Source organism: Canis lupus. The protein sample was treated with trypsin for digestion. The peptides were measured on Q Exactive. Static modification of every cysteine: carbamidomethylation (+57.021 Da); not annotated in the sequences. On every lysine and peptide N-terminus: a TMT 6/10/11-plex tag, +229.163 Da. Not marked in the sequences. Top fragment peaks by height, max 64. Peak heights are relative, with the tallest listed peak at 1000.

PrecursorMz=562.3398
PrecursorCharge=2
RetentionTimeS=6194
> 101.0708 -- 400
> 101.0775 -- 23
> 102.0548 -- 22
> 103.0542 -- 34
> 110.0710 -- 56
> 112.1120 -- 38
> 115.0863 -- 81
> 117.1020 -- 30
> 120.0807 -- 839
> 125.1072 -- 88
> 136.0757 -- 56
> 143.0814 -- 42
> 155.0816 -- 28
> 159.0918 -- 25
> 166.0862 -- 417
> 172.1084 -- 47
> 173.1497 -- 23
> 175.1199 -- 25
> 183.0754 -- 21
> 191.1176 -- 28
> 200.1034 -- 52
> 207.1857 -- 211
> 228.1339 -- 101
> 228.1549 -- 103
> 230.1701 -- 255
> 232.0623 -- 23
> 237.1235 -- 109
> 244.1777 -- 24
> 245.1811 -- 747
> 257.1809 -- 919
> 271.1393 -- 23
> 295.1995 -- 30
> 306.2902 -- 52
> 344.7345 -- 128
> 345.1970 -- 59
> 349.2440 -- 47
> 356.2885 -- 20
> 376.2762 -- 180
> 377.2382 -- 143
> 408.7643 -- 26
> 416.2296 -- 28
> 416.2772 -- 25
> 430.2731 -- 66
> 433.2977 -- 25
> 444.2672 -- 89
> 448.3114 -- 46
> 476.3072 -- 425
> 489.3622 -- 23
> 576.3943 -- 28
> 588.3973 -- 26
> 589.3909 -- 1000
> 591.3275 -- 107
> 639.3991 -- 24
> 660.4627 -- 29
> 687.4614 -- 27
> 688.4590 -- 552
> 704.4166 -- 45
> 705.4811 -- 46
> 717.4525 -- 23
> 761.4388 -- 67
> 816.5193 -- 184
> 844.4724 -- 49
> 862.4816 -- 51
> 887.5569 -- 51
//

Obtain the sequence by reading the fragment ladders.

Precursor m/z 562.3398 at 2+ works out to 1122.665 Da neutral mass.

b series | from N-terminus | start H+ (1.007):
b1 377.2382: +376.2309 = F with the terminal +229.16
b2 476.3072: +99.0690 = V
b3 589.3909: +113.0837 = L/I
b4 688.4590: +99.0681 = V
b5 816.5193: +128.0603 = Q
b6 887.5569: +71.0376 = A
Going from the last b ion to the whole peptide (MH+ minus water): 218.10 = a gap that may be A + F (this step gives no order)

These steps get as far as FVLVQA[218.10 Da], leaving the gaps open. L is written for L/I.

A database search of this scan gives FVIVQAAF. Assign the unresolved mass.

Gap 218.10 -> AF (218.106)
The whole peptide comes to 1122.664 Da, against 1122.665 measured.

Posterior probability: 99%
Matched peaks: 166.0862 y1, 237.1235 y2, 377.2382 b1, 476.3072 b2, 589.3909 b3, 688.4590 b4, 816.5193 b5, 887.5569 b6, 349.2440 a1, 448.3114 a2, 660.4627 a4, 115.0863 int(AA-CO), 143.0814 int(AA), 172.1084 int(QA-CO), 200.1034 int(QA), 228.1339 int(VQ), 271.1393 int(QAA), 101.0708 immonium Q, 120.0807 immonium F, 230.1701 tag ion